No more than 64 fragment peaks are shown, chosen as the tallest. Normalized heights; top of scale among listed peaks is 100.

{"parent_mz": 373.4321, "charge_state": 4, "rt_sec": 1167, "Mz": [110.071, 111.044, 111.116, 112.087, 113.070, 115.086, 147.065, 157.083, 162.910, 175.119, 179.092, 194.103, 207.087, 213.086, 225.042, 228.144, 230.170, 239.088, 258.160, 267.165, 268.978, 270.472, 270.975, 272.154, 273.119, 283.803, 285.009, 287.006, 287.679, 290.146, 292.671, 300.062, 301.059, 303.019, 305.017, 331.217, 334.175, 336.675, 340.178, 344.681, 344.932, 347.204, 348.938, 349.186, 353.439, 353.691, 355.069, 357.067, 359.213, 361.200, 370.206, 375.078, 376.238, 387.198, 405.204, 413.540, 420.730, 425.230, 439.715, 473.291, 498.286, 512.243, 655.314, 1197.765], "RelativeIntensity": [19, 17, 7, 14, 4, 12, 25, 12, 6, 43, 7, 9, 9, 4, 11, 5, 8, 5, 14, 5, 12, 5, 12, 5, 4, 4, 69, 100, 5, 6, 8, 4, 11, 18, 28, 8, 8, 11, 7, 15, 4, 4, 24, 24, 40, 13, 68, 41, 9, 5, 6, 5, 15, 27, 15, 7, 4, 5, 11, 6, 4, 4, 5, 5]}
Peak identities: 175.119 y1, 290.146 y2, 387.198 y3, 194.103 y3^2+, 272.154 y4^2+, 336.675 y5^2+, 405.204 y6^2+, 270.472 y6^3+, 359.213 b1, 258.160 b2^2+, 273.119 y2-17, 655.314 y5-17, 439.715 y7-98^2+, 498.286 b2-17, 292.671 b3-98^2+, 361.200 b4-98^2+, 331.217 a1, 348.938 p-98^4+, 110.071 imm H, 112.087 imm R-17, 230.170 whole tag, 349.186 p-98^4+ isotope
Rank 1: [+229.1629]-ERS[+79.9663]HERPDR, very high
Formula: C54[13C]4H97N21[15N]O22P | Theoretical neutral mass: 1489.6990 Da | Precursor mass error: +0.2 ppm | Cleavages seen: 8 of 8 | Neutral mass: 1489.699 Da | Residues the ladder does not order: none

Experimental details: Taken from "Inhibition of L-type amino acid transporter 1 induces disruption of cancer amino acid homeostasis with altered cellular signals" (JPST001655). The sample is from Homo sapiens. Digestion was done with trypsin. Instrument used: Q Exactive.